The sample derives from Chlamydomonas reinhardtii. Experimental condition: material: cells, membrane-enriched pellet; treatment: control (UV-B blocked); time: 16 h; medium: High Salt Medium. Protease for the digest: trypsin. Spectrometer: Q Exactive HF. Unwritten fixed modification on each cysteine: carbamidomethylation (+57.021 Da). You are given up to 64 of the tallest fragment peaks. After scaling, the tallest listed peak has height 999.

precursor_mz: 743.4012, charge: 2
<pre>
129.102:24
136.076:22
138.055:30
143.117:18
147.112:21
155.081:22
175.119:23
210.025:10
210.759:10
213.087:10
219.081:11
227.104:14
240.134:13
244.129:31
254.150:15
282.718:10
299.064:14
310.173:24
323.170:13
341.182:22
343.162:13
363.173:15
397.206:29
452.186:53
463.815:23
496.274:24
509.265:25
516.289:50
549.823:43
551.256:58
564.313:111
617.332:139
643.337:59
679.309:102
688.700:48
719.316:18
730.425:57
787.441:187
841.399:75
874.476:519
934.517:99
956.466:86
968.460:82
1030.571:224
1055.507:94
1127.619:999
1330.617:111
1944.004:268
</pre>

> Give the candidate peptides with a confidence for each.
GLSTPGVSGITGAAAAR
ID confidence: confident, 99%
Not ruled out: n/a

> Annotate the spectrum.
143.12 [a2]; 155.08 [int PG]; 175.12 [y1]; 240.13 [b3-H2O]; 244.13 [int GVS]; 254.15 [int PGV]; 341.18 [b4-H2O]; 343.16 [int STPG]; 516.29 [y6]; 564.31 [y13²⁺]; 617.33 [y7]; 730.43 [y8]; 787.44 [y9]; 874.48 [y10]; 1030.57 [y12]; 1127.62 [y13]